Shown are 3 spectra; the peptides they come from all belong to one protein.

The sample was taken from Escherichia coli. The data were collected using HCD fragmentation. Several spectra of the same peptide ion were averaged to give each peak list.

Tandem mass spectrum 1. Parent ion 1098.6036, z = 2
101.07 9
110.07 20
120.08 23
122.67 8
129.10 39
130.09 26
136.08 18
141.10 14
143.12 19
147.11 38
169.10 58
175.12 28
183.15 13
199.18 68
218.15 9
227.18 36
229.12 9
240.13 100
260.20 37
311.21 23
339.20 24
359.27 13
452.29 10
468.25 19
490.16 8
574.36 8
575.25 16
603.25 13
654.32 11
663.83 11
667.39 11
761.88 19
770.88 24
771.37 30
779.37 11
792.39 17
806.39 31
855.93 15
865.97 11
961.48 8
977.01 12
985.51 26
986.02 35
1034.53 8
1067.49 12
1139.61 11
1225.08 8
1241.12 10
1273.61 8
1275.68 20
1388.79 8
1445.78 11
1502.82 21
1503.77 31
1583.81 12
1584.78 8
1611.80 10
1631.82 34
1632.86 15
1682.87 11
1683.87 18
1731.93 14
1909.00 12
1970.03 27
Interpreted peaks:
147.11	y1+ +K
260.20	y2+ +L
359.27	y3+ +V
574.36	y6+ +SGA
1275.68	y12+
1388.79	y13+ +L
1445.78	y14+ +G
1502.82	y15+ +G
1631.82	y16+ +E
865.97	y17++ +V
1970.03	y20+ +PAA
985.51	y20++
227.18	b2+ +LI
129.10	y1-H2O+
130.09	y1-NH3+
977.01	y20-NH3++
199.18	a2+
240.13	internal-PAA
339.20	internal-PAAV
468.25	internal-PAAVE
101.07	Q immonium
110.07	H immonium
986.02	y20++ isotope
Call: LIPAAVEGGLHQIETASGAVLK, carrying a sodium ion in place of a proton (+21.982 Da) at an undetermined site, 99%

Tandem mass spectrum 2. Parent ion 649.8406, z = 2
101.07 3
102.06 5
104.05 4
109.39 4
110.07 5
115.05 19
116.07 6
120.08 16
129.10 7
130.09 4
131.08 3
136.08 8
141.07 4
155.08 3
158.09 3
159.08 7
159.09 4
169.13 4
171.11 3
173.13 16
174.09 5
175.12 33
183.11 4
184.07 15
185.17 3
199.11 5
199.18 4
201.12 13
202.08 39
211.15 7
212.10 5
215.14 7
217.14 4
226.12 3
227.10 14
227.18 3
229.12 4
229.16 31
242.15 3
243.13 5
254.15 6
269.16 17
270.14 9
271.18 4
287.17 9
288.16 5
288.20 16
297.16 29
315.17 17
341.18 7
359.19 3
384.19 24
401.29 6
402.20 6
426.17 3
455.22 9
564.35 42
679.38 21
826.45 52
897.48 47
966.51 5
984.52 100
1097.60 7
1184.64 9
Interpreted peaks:
175.12	y1+ +R
288.20	y2+ +I
401.29	y3+ +L
564.35	y4+ +Y
679.38	y5+ +D
826.45	y6+ +F
897.48	y7+ +A
984.52	y8+ +S
1097.60	y9+ +L
1184.64	y10+ +S
115.05	b1+ +(+43.01)-A
202.08	b2+ +S
315.17	b3+ +L
402.20	b4+ +S
158.09	y1-NH3+
271.18	y2-NH3+
966.51	y8-H2O+
184.07	b2-H2O+
297.16	b3-H2O+
384.19	b4-H2O+
455.22	b5-H2O+
174.09	a2+
287.17	a3+
131.08	internal-SA-CO
141.07	internal-SA-H2O
159.08	internal-SA
173.13	internal-SL-CO
183.11	internal-SL-H2O
199.18	internal-LI-CO
201.12	internal-SL
227.18	internal-LI
270.14	internal-SLS-H2O
288.16	internal-SLS
359.19	internal-SLSA
426.17	internal-FDY
120.08	F immonium
136.08	Y immonium
Call: (+43.01)-ASLSAFDYLIR, 99%

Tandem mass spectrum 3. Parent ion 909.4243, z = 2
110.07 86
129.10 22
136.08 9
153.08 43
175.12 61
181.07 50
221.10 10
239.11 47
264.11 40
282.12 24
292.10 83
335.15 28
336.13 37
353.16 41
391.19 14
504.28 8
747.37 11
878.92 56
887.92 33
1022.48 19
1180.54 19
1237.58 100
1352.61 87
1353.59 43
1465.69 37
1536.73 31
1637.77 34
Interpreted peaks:
175.12	y1+ +R
391.19	y3+ +TD
504.28	y4+ +I
747.37	y6+ +NE
1022.48	y8+ +FQ
1180.54	y10+ +GT
1237.58	y11+ +G
1352.61	y12+ +D
1465.69	y13+ +I
1536.73	y14+ +A
1637.77	y15+ +T
181.07	b1+ +(+43.01)-H
282.12	b2+ +T
353.16	b3+ +A
264.11	b2-H2O+
335.15	b3-H2O+
153.08	a1+
110.07	H immonium
1353.59	y12+ isotope
Call: (+43.01)-HTAIDGGTFQNEITDR, 99%

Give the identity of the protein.
Alkyl hydroperoxide reductase subunit F (ahpF, P35340).

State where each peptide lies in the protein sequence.
HTAIDGGTFQNEITDR (151-166), LIPAAVEGGLHQIETASGAVLK (293-314), ASLSAFDYLIR (507-517).

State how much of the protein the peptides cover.
The protein has 521 residues and they cover 49 of them (9%).